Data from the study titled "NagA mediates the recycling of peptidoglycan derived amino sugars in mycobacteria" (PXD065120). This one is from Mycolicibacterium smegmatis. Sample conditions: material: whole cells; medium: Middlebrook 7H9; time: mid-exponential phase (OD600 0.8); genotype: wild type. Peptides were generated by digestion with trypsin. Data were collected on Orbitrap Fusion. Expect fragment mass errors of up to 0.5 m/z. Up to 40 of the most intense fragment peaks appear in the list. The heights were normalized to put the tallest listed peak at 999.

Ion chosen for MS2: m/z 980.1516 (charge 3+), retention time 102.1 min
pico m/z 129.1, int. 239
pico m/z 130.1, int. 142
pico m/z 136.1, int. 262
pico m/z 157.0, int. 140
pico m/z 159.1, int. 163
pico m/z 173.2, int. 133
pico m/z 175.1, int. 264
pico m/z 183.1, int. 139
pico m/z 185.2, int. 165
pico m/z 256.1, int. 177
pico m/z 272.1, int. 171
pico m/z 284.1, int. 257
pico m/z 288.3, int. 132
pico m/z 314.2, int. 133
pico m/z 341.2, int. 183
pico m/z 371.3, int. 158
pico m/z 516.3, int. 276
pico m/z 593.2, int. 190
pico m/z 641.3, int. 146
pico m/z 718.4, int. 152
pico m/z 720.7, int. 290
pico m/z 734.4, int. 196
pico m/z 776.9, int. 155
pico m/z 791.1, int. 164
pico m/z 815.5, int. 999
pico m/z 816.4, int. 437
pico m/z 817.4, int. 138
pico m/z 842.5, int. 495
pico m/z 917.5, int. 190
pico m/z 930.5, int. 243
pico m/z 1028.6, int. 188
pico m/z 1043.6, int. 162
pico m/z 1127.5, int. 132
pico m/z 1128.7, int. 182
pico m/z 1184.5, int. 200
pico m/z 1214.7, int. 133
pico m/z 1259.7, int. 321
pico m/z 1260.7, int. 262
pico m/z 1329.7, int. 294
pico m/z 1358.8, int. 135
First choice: AKGHDTFC[+57.0215]PLGPWIVTDLDPSDVELR
Assignment confidence: secure, 99%
Other candidates: -
Mods: carbamidomethylation on C8
Formula: C131H200N34O41S
Precursor error: -0.0 ppm
Intensity explained: 58%
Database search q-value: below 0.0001
Protein match: 5-carboxymethyl-2-hydroxymuconate delta-isomerase (MSMEG_2382, A0QUY6)
Location: 158-183
Protein's organism: Mycolicibacterium smegmatis
Measured neutral mass: 2937.433 Da
Peak assignments: 175.1 y1 | 288.3 y2 | 516.3 y4 | 718.4 y6 | 815.5 y7 | 930.5 y8 | 1043.6 y9 | 1259.7 y11 | 1358.8 y12 | 129.1 b3++ | 917.5 b8 | 1127.5 b10 | 1184.5 b11 | 641.3 b12++ | 734.4 b13++ | 791.1 b14++ | 183.1 b2-NH3 | 593.2 b11++ or b6-NH3 | 159.1 W immonium | 816.4 y7 M+1 | 1260.7 y11 M+1